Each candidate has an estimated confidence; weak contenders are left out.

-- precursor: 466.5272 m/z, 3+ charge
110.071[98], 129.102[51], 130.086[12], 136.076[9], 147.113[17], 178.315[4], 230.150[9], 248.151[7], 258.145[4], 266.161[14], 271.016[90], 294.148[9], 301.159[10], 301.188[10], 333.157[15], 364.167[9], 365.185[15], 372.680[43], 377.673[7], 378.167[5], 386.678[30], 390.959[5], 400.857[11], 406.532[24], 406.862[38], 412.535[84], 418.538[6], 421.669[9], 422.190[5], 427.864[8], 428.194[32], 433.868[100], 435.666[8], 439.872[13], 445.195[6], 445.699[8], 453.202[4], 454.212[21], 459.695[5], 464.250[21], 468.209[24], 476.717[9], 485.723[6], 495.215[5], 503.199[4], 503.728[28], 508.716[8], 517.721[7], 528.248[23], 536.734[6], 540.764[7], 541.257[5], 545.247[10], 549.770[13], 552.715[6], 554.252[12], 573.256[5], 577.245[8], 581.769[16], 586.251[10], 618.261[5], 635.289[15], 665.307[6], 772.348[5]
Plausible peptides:
- HKES(+79.97)GNHYAM(+15.99)K (confidence 0.99)
Precursor mass error: +0.2 ppm; Share of listed intensity explained: 52%; Neutral mass: 1396.560 Da
Assigned peaks: 110.071 imm(H) | 129.102 y1-H2O | 130.086 y1-NH3 | 136.076 imm(Y) | 147.113 y1 | 230.150 y2-CH4SO | 248.151 b2-H2O | 258.145 internal KE | 266.161 b2 | 294.148 y2 | 301.159 y5-CH4SO^2 | 301.188 y3-CH4SO | 333.157 y5^2 | 365.185 y3 | 386.678 b7-H3PO4^2 | 433.868 prec-H3PO4^3 | 435.666 b7^2 | 445.195 prec-CH4SO^3 | 453.202 y8-H3PO4^2 | 464.250 y4-CH4SO | 468.209 b8-H3PO4^2 | 503.728 b9-H3PO4^2 | 517.721 y9-H3PO4^2 | 528.248 y4 | 552.715 b9^2 | 577.245 b10-H3PO4^2 | 581.769 y10-H3PO4^2 | 635.289 b6-H3PO4 | 665.307 y5 | 772.348 b7-H3PO4

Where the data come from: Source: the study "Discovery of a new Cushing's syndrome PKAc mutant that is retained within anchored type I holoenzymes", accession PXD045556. Organisms in this study: Escherichia coli and Homo sapiens.